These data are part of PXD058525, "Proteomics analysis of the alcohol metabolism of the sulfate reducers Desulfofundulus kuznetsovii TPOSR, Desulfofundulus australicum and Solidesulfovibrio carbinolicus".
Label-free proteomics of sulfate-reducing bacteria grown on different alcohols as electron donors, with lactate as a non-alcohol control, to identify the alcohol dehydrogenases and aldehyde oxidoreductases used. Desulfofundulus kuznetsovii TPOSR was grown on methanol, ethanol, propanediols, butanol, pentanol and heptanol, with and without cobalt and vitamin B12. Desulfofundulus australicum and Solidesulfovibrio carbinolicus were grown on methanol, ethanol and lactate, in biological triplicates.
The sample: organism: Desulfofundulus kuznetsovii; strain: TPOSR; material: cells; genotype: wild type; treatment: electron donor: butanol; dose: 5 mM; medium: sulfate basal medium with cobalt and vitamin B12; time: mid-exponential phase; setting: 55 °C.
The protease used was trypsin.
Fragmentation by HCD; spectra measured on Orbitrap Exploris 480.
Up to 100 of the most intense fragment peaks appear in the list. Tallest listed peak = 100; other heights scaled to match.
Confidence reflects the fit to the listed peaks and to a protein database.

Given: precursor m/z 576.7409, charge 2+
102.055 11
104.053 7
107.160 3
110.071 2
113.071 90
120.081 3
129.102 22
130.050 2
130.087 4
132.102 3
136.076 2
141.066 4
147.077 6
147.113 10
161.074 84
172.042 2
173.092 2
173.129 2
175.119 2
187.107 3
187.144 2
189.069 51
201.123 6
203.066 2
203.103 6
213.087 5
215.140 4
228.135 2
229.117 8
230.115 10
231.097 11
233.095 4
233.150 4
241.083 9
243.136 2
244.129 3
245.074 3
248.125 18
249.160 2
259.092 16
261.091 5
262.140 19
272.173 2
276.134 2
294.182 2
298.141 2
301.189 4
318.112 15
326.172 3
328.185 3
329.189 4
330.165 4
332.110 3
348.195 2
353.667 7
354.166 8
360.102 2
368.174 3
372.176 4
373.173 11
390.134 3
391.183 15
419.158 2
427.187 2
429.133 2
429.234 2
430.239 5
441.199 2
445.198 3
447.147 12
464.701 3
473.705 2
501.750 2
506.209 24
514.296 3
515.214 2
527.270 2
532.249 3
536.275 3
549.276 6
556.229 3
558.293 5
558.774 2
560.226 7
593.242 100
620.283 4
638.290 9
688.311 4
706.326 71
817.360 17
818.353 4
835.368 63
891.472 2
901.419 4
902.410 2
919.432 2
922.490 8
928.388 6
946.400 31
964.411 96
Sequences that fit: {"GMEELSDEDK": "near certain, 99%"}
Mods: none
Elemental formula: C45H73N11O22S
Precursor error: +1.7 ppm
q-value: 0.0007
Precursor neutral mass: 1151.467 Da
Annotation:
mz,ion
147.11,y1
262.14,y2
391.18,y3
506.21,y4
593.24,y5
706.33,y6
353.67,y6²⁺
835.37,y7
964.41,y8
189.07,b2
318.11,b3
129.10,y1-H2O
130.09,y1-NH3
244.13,y2-H2O
373.17,y3-H2O
688.31,y6-H2O
817.36,y7-H2O
946.40,y8-H2O
473.71,y8-H2O²⁺
161.07,a2
173.13,internal LS-CO
201.12,internal LS
203.07,internal SD
215.14,internal EL-CO
231.10,internal EE-CO
233.10,internal ME-CO
241.08,internal EE-H2O
243.14,internal EL
259.09,internal EE
261.09,internal ME
330.17,internal ELS
332.11,internal SDE
354.17,internal EEL-H2O
360.10,internal DED
372.18,internal EEL
390.13,internal MEE
102.06,immonium E
104.05,immonium M